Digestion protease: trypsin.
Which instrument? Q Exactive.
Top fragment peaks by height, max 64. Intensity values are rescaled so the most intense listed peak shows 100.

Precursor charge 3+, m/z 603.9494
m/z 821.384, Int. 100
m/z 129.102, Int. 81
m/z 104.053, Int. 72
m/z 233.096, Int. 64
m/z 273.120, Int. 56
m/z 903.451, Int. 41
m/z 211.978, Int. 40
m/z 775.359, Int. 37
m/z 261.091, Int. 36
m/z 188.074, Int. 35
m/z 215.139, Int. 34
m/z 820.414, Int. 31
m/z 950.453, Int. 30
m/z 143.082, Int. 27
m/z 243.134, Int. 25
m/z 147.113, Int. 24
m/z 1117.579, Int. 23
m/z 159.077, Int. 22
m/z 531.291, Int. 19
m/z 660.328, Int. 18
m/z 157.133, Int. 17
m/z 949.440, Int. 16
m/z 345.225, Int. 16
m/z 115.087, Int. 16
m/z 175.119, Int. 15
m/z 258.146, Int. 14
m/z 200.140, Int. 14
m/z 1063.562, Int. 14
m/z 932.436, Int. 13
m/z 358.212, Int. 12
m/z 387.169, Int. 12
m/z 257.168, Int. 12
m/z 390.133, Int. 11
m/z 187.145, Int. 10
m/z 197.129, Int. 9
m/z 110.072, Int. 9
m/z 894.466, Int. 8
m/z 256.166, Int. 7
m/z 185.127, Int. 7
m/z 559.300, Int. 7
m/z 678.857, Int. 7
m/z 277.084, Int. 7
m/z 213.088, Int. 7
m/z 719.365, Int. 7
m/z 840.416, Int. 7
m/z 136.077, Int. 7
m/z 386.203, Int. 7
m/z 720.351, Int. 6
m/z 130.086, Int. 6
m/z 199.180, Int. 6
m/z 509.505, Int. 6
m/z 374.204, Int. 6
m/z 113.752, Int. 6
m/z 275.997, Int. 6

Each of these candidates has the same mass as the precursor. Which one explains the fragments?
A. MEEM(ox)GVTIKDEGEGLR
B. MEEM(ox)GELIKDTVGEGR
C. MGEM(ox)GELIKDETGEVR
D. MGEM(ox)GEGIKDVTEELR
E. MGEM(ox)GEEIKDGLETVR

It's A: MEEM(ox)GVTIKDEGEGLR. In terms of matched b and y ions, the counts are 10 for A, 3 for B, 1 for C, 1 for D and 1 for E.

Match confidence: 98%
Peak identities: 104.053 imm. M; 233.096 a2; 903.451 y8; 775.359 y7; 261.091 b2; 1117.579 y10; 531.291 y5; 660.328 y6; 345.225 y3; 175.119 y1; 258.146 internal GVT; 390.133 b3; 559.300 y10^2